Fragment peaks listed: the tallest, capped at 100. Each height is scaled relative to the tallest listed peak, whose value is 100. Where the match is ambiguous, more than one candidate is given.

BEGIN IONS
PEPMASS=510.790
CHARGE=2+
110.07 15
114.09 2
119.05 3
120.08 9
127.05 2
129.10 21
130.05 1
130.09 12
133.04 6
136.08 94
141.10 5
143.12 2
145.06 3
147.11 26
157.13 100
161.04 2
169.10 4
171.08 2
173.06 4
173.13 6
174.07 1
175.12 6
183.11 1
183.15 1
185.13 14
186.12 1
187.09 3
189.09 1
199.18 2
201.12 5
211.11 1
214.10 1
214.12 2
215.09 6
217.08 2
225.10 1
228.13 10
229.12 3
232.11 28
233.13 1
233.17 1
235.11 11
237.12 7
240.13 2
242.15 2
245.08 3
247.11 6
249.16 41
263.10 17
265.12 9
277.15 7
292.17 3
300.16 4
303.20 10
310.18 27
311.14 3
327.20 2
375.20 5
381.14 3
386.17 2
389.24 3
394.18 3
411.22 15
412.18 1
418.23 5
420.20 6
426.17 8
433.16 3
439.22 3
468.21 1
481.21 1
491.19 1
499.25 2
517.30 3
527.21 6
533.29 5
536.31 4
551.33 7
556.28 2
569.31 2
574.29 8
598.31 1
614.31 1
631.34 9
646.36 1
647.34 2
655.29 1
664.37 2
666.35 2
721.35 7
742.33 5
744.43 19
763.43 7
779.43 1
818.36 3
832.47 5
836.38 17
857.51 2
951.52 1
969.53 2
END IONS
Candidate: YIINVDGVK - very strong, 99%
Mods: none; Molecular formula: C47H77N11O14; Monoisotopic mass: 1019.5651 Da; Explained intensity: 34%; Bonds covered: 7 of 8; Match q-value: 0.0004; From protein: Protein Abitram (LOC118278203, A0A9R0DH71); Organism: Spodoptera frugiperda
What each peak is:
ion	m/z
y1-H2O	129.10
y1-NH3	130.09
imm(Y)	136.08
y1	147.11
a2	249.16
b2	277.15
y3	303.20
internal INV	327.20
internal NVDG	386.17
y4	418.23
y5	517.30
y6-NH3	614.31
y6	631.34
y7	744.43
y8	857.51

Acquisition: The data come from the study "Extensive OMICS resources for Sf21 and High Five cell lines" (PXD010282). Species in the dataset: Spodoptera frugiperda and Trichoplusia ni. Proteolysis was carried out with trypsin. Fragment m/z values are singly charged equivalents where a charge could be assigned, and as recorded otherwise.